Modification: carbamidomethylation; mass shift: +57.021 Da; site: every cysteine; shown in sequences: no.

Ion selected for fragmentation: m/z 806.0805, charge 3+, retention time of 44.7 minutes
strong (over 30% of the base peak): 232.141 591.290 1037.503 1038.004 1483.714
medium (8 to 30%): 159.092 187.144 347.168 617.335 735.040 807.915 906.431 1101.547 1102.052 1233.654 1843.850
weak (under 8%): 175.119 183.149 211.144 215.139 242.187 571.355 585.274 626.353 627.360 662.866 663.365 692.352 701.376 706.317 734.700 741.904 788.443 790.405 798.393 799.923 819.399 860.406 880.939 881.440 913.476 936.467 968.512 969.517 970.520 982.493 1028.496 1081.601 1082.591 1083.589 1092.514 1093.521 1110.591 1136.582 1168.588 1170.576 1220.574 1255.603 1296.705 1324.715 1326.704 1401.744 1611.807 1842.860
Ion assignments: 175.119 y1 +R; 232.141 y2 +G; 347.168 y3 +N[Deamidated]; 591.290 y5 +PF; 706.317 y6 +D; 819.399 y7 +L; 906.431 y8 +S; 1092.514 y9 +W; 1220.574 y11 +GA; 880.939 y16++; 1037.503 y19++ +PTD; 1101.547 y20++ +K; 734.700 y20+++; 215.139 b2 +TL; 1083.589 b10; 1324.715 b13 +LGA; 662.866 b13++; 913.476 b17++; 1028.496 y19-H2O++; 187.144 a2; 242.187 int LK; 159.092 W immonium; 663.365 b13++ M+1; 881.440 y16++ M+1; 1038.004 y19++ M+1; 1093.521 y9 M+1; 1102.052 y20++ M+1
Sequences that fit:
- TLKPTDRPSSLGAWSLDPFN[Deamidated]GR: 99%
Theoretical neutral mass: 2415.2183 Da
Error: +0.6 ppm
Matched intensity: 68%
Bond coverage: 13 of 21
Protein: Uncharacterized protein KIAA1671 (KIAA1671, Q9BY89)
Position in protein: 1102-1123
Species: Homo sapiens
Precursor neutral mass: 2415.220 Da
Order taken from the database: T1-L2, P4-D6, R7-S10, G12-A13, P18-F19

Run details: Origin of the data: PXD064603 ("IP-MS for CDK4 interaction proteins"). Source species: Homo sapiens. Recorded for this sample: strain: HEK-293T; material: cells; genotype: Flag-CDK4 overexpression; treatment: anti-Flag immunoprecipitation; time: 48 h after transfection; extract: Flag M2-agarose pull-down, SDS-PAGE. Digest: trypsin. Tandem mass spectra were obtained on Orbitrap Fusion Lumos by means of HCD fragmentation.